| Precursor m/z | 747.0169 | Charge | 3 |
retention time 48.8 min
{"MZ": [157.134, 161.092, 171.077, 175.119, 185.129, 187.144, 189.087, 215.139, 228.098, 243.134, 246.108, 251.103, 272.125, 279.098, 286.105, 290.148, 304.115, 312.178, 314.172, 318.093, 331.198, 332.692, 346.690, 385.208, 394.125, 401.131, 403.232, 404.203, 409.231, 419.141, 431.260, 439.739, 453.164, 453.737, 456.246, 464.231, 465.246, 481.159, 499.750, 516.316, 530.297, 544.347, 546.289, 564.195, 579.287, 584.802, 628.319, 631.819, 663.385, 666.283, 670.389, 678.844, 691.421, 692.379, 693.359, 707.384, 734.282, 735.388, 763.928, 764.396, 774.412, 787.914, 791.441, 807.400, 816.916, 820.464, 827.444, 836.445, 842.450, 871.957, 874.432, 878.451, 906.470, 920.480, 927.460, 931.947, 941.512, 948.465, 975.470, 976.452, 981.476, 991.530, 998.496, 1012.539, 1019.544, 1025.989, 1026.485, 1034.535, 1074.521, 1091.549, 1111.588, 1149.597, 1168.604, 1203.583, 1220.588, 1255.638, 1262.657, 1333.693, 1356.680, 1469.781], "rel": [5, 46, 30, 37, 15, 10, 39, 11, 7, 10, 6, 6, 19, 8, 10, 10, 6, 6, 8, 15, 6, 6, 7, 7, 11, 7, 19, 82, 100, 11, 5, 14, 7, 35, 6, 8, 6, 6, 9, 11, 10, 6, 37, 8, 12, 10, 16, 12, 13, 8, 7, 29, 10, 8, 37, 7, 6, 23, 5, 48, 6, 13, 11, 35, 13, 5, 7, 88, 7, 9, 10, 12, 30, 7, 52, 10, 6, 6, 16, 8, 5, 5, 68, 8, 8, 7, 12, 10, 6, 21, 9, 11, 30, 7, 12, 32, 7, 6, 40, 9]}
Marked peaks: 157.13: internal IA-CO; 161.09: a2; 171.08: b2-H2O; 175.12: y1; 185.13: internal IA; 187.14: internal LT-CO; 189.09: b2; 215.14: internal LT; 228.10: internal TSG-H2O; 246.11: internal TSG; 251.10: internal DY-CO; 272.13: b3-H2O; 279.10: internal DY; 286.11: internal TSD-H2O; 304.12: internal TSD; 312.18: y2; 318.09: internal SDD; 394.13: internal DDY; 409.23: y3; 419.14: internal TSDD; 464.23: y7++; 481.16: internal SDDY; 499.75: y8++; 546.29: y4; 584.80: y10++; 628.32: y11++; 678.84: y12++; 693.36: y5; 735.39: y13++; 764.40: y6; 816.92: y14++; 874.43: y15++; 927.46: y7; 931.95: y16++; 975.47: y17++; 981.48: y8-NH3; 998.50: y8; 1025.99: y18++; 1026.49: y18++ 13C; 1111.59: y9; 1168.60: y10; 1255.64: y11; 1356.68: y12; 1469.78: y13
Candidates:
- TSTSDDYLTSGIAYAFHPHR [99%]
PTMs: none; Molecular formula: C99H143N27O33; Share of listed intensity explained: 57%; Cleavages seen: 18 of 19; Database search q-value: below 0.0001; Protein match: Phytanoyl-CoA dioxygenase family protein (FRAAL6244, Q0RCF8); Protein's organism: Frankia alni

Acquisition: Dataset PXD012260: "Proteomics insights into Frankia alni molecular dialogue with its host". Sample organism: Frankia alni ACN14a. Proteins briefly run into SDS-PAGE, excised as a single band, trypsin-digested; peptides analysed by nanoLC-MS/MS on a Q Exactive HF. Recorded for this sample: strain: ACN14a. Protease: trypsin.